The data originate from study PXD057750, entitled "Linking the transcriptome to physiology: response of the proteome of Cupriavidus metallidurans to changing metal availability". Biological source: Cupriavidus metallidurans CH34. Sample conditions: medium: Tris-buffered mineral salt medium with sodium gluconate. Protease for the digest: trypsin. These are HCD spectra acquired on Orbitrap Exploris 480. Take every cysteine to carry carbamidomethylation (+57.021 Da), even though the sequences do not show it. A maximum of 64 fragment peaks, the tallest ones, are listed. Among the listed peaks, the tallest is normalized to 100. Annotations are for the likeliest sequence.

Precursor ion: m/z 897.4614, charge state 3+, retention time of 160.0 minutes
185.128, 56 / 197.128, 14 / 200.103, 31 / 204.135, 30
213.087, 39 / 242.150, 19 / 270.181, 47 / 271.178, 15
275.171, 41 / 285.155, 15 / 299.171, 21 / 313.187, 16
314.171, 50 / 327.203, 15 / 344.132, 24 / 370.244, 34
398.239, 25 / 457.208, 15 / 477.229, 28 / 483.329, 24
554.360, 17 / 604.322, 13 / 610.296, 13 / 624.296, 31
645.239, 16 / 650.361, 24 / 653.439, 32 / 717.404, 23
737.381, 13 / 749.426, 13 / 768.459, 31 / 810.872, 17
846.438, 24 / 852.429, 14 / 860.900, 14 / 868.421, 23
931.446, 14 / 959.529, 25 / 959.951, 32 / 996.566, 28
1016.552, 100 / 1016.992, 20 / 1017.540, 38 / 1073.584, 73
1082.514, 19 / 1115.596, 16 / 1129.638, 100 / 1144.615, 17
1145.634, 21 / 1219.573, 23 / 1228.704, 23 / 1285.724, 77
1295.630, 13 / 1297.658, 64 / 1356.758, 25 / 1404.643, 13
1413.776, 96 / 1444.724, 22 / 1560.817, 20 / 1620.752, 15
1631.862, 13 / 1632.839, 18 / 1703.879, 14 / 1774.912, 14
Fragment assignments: 1073.584 [y9], 1144.615 [y10], 1560.817 [y14], 1631.862 [y15], 185.128 [b2], 314.171 [b3], 271.178 [y2-NH3]
Best candidate: LAEFPDMLAAASSELAPHAVAFYLR [strong, 90%]
Calculated monoisotopic mass: 2689.3574 Da
Cleavages seen: 6 of 24
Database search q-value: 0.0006
Species: Cupriavidus metallidurans
Observed mass: 2689.362 Da
Order not shown by the fragments: L1-A2, F4-A10, S12-L15, P17-R25
Likely interfering peptide: KAGIIAVDLDEGDFLIGAAVTDGQHDVMLFSDAGK [z=4] - 204.135 [y2], 275.171 [y3], 370.244 [b4], 477.229 [y5], 483.329 [b5], 624.296 [y6], 653.439 [b7], 737.381 [y7], 768.459 [b8], 868.421 [y8], 996.566 [b10], 1082.514 [y10], 1219.573 [y11], 1297.658 [b13], 1444.724 [b14]